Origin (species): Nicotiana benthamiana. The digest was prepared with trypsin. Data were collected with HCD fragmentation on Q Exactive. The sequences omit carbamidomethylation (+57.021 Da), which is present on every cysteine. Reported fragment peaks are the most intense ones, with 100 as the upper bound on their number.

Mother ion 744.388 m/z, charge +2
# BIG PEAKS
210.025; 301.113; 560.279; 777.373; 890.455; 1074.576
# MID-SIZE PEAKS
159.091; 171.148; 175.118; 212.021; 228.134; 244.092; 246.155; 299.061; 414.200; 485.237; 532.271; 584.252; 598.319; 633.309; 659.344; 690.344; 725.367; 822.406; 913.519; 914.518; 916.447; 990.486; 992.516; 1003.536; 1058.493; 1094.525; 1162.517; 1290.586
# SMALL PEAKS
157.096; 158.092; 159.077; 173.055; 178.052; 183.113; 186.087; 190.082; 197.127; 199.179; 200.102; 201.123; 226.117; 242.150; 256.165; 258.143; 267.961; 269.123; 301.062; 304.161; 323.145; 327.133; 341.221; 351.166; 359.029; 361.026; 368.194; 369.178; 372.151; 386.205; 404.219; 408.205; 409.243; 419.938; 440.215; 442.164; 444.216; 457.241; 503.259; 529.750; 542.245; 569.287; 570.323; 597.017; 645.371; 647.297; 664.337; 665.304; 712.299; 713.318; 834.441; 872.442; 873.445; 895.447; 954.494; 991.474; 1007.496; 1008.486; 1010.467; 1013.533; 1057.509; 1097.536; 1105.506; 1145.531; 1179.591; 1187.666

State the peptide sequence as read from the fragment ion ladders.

The precursor, m/z 744.388 with charge state 2+, has neutral mass 1486.761 Da.

y series read C-terminus first; origin at water plus a proton (19.018):
y? 404.219: +385.201 = an unassigned stretch
y? 532.271: +128.052 = Q
y? 633.309: +101.038 = T
y? 690.344: +57.035 = G
y? 777.373: +87.029 = S
y? 890.455: +113.082 = L/I
y? 1003.536: +113.081 = L/I
y? 1074.576: +71.040 = A
y? 1187.666: +113.090 = L/I
Between the last y ion and the whole peptide (MH+): 300.10 = tentatively H + Y, or N + W, order unknown

Here is the b series, read from the N-terminus and starting from a proton (1.007):
b2 173.055: +172.048 = tentatively D + G, order unknown
b3 301.113: +128.058 = Q
b4 414.200: +113.087 = L/I
b5 485.237: +71.037 = A
b6 598.319: +113.082 = L/I

Result: <gap 172.048>QLALLSGTQ<gap 385.201>, incomplete where a mass is shown. Each L may be isoleucine.

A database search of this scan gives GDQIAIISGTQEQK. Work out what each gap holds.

172.048 Da is GD, whose residues add up to 172.048.
385.201 Da is EQK, whose residues add up to 385.196.
Calculated mass 1486.763 Da; observed 1486.761 Da.

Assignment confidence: almost certain
Peak labels: b2 = 173.06; y2-NH3 = 258.14; b3 = 301.11; y3-H2O = 386.21; y3 = 404.22; b4 = 414.20; a5 = 457.24; b5 = 485.24; y4 = 532.27; a6 = 570.32; b6 = 598.32; y5 = 633.31; y6 = 690.34; y7 = 777.37; y8-H2O = 872.44; y8-NH3 = 873.45; y8 = 890.46; y9 = 1003.54; y10 = 1074.58; y11 = 1187.67
Probable co-eluting peptide: VVGAGDDELTVEER, 2+, precursor 744.86. Ions: y1 = 175.12; b3 = 256.17; y2 = 304.16; y9 = 1105.51; y10 = 1162.52; y12 = 1290.59